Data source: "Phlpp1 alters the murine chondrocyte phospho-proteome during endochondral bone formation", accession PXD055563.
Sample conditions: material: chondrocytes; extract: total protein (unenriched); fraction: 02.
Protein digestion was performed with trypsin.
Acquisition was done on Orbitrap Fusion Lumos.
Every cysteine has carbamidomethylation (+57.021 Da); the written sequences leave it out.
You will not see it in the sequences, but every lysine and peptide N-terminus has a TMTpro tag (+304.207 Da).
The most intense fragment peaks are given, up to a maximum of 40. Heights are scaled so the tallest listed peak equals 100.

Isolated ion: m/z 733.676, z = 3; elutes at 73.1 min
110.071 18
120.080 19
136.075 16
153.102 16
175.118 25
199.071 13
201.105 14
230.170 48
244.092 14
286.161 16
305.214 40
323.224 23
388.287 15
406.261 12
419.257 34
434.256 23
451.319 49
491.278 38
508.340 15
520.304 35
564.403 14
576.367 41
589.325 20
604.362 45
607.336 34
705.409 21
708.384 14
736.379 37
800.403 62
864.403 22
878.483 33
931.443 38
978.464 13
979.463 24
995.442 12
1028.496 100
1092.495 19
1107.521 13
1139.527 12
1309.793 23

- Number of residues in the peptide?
  16 residues.

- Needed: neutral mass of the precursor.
  2198.006 Da, which is the difference m/z − 1.00728 multiplied by 3.

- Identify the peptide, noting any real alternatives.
  NTSEQDQPMGGWEM[+15.9949]IR
How sure: 0.98

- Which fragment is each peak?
  175.118 y1
305.214 whole tag
419.257 b1
520.304 b2
589.325 b3-H2O
607.336 b3
708.384 a4
736.379 b4
800.403 y7-CH4SO
864.403 y7
931.443 y8-CH4SO
979.463 b6
995.442 y8
1028.496 y9-CH4SO
1092.495 y9
1107.521 b7

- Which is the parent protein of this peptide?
  Lamin-B1 (Lmnb1, P14733), residues 459 to 474.

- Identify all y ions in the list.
  y1, y7, y8 and y9.